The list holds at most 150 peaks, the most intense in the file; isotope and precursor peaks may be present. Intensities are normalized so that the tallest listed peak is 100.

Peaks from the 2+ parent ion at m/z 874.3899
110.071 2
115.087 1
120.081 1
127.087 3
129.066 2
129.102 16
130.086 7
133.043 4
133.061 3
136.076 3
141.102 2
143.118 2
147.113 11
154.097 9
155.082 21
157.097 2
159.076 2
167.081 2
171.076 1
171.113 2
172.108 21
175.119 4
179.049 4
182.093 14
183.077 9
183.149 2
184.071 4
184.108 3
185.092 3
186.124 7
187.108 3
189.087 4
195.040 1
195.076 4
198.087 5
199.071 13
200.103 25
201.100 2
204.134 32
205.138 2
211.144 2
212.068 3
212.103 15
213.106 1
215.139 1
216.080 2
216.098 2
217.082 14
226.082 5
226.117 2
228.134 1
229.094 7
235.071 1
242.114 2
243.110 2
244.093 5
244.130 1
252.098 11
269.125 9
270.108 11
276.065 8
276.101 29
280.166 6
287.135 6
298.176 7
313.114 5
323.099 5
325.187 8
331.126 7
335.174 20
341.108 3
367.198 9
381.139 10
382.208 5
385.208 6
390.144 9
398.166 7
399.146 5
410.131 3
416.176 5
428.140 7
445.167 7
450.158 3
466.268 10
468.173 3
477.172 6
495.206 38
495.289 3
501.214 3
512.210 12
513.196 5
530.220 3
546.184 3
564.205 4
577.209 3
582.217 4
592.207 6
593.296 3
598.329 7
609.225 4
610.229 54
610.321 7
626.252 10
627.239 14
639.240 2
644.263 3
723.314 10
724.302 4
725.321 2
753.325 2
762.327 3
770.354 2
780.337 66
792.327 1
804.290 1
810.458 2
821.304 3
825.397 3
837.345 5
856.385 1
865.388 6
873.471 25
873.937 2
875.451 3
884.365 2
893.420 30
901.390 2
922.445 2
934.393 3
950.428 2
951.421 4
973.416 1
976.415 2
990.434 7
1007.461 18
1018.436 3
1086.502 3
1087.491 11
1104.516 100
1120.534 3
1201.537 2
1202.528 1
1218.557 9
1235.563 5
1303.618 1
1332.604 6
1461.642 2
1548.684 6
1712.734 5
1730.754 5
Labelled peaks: 147.11 y1 +K; 204.13 y2 +G; 335.17 y3 +M; 495.21 y4 +C(+57.02); 610.23 y5 +D; 723.31 y6 +I; 780.34 y7 +G; 893.42 y8 +L; 1007.46 y9 +N; 1104.52 y10 +P; 1218.56 y11 +N; 1332.60 y12 +N; 1461.64 y13 +E; 1548.68 y14 +S; 200.10 b2 +QA; 287.14 b3 +S; 416.18 b4 +E; 530.22 b5 +N; 644.26 b6 +N; 129.10 y1-H2O; 130.09 y1-NH3; 186.12 y2-H2O; 187.11 y2-NH3; 762.33 y7-H2O; 990.43 y9-NH3; 1086.50 y10-H2O; 1087.49 y10-NH3; 1201.54 y11-NH3; 182.09 b2-H2O; 183.08 b2-NH3; 269.13 b3-H2O; 270.11 b3-NH3; 398.17 b4-H2O; 399.15 b4-NH3; 512.21 b5-H2O; 513.20 b5-NH3; 626.25 b6-H2O; 627.24 b6-NH3; 837.35 b8-H2O; 950.43 b9-H2O; 951.42 b9-NH3; 1120.53 b11-H2O; 1235.56 b12-H2O; 172.11 a2; 865.39 parent-H2O²⁺; 143.12 LG-CO internal; 159.08 AS internal; 171.11 LG internal; 184.11 NP-CO internal; 189.09 SE-CO internal; 199.07 SE-H2O internal; 212.10 NP internal; 216.10 EN-CO internal; 217.08 SE internal; 226.08 EN-H2O internal; 228.13 NL internal; 229.09 NN internal; 244.09 EN internal; 276.07 DC(+57.02) internal; 313.11 SEN-H2O internal; 325.19 PNL internal; 331.13 SEN internal; 382.21 PNLG internal; 445.17 SENN internal; 495.29 PNLGI internal; 610.32 PNLGID internal; 133.04 imm C(cam); 205.14 y2+i; 213.11 NP internal+i
Match: QASENNPNLGIDC(+57.02)MGK
Estimated probability: 99%
Modifications: carbamidomethylation on C13
Molecular formula: C69H114N22O27S2
Theoretical neutral mass: 1746.7665 Da
Explained intensity: 69%
Bonds covered: 14 of 15
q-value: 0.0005
Observed mass: 1746.765 Da

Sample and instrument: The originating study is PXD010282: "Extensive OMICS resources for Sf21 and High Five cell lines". The study covers Spodoptera frugiperda and Trichoplusia ni. Experimental condition: strain: Sf21; material: cells; extract: tryptic peptides, high pH reversed-phase prefractionated; method: MaxQuant Andromeda peak list, HCD FTMS. Proteolytic enzyme: trypsin. The software merged each recognised isotope cluster into one peak at charge 1.